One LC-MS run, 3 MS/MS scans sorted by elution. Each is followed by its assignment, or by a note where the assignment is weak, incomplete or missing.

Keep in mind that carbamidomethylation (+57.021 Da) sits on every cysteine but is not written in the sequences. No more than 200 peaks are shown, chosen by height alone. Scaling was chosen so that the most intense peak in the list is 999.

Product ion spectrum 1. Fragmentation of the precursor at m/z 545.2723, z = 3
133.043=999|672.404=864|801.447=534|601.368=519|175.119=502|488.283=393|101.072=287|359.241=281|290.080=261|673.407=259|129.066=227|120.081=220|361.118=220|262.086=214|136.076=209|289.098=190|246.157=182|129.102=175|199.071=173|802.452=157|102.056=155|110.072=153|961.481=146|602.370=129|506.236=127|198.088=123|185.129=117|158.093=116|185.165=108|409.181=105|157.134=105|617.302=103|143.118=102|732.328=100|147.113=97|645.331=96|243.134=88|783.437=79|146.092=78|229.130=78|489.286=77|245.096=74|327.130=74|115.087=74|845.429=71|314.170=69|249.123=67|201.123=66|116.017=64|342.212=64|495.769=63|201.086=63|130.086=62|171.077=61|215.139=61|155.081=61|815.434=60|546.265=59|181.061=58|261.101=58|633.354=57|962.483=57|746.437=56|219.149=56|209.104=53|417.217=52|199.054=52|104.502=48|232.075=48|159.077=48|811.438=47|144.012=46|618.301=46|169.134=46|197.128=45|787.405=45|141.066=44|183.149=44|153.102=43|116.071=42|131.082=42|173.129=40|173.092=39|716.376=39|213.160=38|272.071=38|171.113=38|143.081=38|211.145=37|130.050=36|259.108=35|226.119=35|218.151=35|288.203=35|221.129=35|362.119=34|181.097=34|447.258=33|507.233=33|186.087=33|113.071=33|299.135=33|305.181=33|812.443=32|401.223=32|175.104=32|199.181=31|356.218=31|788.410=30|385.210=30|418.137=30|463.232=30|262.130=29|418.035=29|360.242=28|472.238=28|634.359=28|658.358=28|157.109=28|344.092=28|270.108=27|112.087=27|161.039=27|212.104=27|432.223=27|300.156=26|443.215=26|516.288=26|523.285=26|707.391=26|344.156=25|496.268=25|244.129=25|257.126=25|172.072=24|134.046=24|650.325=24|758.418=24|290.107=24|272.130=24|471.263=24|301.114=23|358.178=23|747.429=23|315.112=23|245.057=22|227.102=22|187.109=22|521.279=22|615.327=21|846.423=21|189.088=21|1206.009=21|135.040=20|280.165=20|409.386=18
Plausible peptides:
* HAAEPPLALDGQAADR isolated at M+2 (very low)
Measured neutral mass: 1632.795 Da (M+2 peak)
Ions assigned:
* 175.12 = y(1)
* 101.07 = immonium Q
* 102.06 = immonium E
* 110.07 = immonium H
* 506.24 = b(5)
* 158.09 = y(1)-NH3
* 409.18 = b(4)
* 617.30 = y(6)
* 732.33 = y(7)
* 209.10 = b(2)
* 618.30 = y(6) 13C
* 787.41 = b(8)
* 716.38 = b(7)
* 181.10 = y(3)^2
* 788.41 = b(8) 13C
* 262.13 = b(3)-H2O
* 157.11 = y(1)-H2O
* 112.09 = immonium R-NH3
* 432.22 = y(4)
* 344.16 = y(3)-NH3

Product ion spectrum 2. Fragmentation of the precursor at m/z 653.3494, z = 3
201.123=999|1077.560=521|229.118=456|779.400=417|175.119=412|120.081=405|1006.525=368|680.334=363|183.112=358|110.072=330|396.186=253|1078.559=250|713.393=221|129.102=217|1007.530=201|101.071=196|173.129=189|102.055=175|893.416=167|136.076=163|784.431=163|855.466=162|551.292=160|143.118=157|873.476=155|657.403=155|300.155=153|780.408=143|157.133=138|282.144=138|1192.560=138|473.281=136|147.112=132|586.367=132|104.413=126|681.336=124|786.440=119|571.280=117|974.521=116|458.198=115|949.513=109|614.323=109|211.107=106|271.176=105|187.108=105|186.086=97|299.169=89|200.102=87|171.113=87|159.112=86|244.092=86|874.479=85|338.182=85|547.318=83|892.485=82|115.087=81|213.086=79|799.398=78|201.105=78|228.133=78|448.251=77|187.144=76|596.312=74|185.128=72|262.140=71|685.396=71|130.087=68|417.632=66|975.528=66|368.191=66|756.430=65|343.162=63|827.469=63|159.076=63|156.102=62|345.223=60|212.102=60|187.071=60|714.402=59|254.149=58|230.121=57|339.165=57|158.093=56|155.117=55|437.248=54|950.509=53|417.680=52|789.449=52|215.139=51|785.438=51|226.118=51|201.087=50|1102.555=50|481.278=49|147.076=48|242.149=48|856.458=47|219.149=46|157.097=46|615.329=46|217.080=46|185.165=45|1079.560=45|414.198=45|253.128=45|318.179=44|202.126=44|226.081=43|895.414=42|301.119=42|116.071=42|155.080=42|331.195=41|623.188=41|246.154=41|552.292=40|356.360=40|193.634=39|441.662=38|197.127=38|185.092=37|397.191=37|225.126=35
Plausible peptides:
* IRDAASVAAQ(deam)TSEAIQVAR (low)
* IRDAASVAAQTSEAIQVAR isolated at M+1 (very low)
The extra dalton could be deamidation or an isotope peak.
Source protein: Thiamine pyrophosphate enzyme, N-terminal TPP binding domain protein (L490_1195, A0ABR4R858)
Residues: 129-147
Measured neutral mass: 1957.026 Da
Ions assigned under the best match:
* 175.12 = y(1)
* 713.39 = b(7)
* 101.07 = immonium Q
* 102.06 = immonium E
* 784.43 = b(8)
* 855.47 = b(9)
* 873.48 = y(8)
* 657.40 = y(6)
* 473.28 = y(4)
* 586.37 = y(5)
* 786.44 = y(7)
* 974.52 = y(9)
* 614.32 = b(6)
* 874.48 = y(8) 13C
* 596.31 = b(6)-H2O
* 685.40 = a(7)
* 975.53 = y(9) 13C
* 368.19 = b(3)-NH3
* 756.43 = a(8)
* 827.47 = a(9)
* 345.22 = y(3)
* 714.40 = b(7) 13C
* 158.09 = y(1)-NH3
* 437.25 = y(8)^2
* 785.44 = b(8) 13C
* 856.46 = y(8)-NH3
* 615.33 = b(6) 13C
* 246.15 = y(2)

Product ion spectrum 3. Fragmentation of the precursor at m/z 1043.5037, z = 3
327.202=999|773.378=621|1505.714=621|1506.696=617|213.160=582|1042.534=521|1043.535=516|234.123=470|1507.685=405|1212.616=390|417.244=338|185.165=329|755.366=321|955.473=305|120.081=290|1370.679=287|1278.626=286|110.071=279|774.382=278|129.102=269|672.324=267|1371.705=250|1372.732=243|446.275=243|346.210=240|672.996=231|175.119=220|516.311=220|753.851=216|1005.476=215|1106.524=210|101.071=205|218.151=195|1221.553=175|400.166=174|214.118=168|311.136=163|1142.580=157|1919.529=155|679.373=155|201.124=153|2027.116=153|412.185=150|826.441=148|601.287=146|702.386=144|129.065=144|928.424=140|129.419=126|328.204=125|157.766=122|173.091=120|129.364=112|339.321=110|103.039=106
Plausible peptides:
* KTDGQAATPADQASSQQASAASVEFYVAQAK isolated at M+2 (medium)
Measured neutral mass: 3127.489 Da (M+2 peak)
Ions assigned:
* 773.38 = b(8)
* 1212.62 = y(11)
* 417.24 = y(4)
* 755.37 = b(8)-H2O
* 955.47 = y(8)
* 120.08 = immonium F
* 1370.68 = y(13)
* 774.38 = b(8) 13C
* 129.10 = y(1)-H2O
* 672.32 = b(7)
* 346.21 = y(3)
* 516.31 = y(5)
* 101.07 = immonium Q
* 218.15 = y(2)
* 679.37 = y(6)
* 201.12 = y(2)-NH3
* 826.44 = y(7)
* 601.29 = b(6)
* 173.09 = b(3)^2

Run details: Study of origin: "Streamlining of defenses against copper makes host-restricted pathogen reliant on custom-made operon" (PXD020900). Sample origin: Bordetella bronchiseptica. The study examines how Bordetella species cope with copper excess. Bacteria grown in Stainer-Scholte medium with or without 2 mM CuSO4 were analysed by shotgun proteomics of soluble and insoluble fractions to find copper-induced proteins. Sample details: material: cells; medium: Stainer-Scholte medium. The protease here was trypsin. Acquisition instrument: Q Exactive.